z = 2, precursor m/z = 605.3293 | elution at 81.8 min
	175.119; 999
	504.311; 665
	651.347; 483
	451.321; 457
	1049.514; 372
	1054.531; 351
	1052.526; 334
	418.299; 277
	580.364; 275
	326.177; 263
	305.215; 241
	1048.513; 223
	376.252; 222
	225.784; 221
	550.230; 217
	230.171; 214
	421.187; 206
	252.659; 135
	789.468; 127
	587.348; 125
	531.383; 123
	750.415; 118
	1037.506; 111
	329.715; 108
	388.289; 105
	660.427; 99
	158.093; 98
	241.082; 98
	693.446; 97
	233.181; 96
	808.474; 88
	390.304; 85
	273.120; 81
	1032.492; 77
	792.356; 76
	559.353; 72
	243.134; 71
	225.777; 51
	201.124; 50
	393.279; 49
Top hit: [TMTpro]-IIEEMDR (confidence 0.95)
Theoretical neutral mass: 1208.6396 Da; Intensity explained: 32%; Backbone bonds with an ion: 5 of 6; From protein: Glutamate receptor 3 (Gria3, P19492); Location: 199-205; Protein's organism: Rattus norvegicus; Precursor neutral mass: 1208.644 Da; Stretches of unproven order: M5-D6
Fragment matches:
158.093 → y(1)-NH3
175.119 → y(1)
273.120 → y(2)-NH3
305.215 → whole tag
390.304 → a(1)
418.299 → b(1)
421.187 → y(3)
531.383 → b(2)
550.230 → y(4)
660.427 → b(3)
789.468 → b(4)
792.356 → y(6)

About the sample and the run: Sample source (organism): Rattus norvegicus. Conditions of this sample: material: whole brain. The sample was digested using trypsin. The spectra come from Orbitrap Fusion, and fragmentation was by HCD.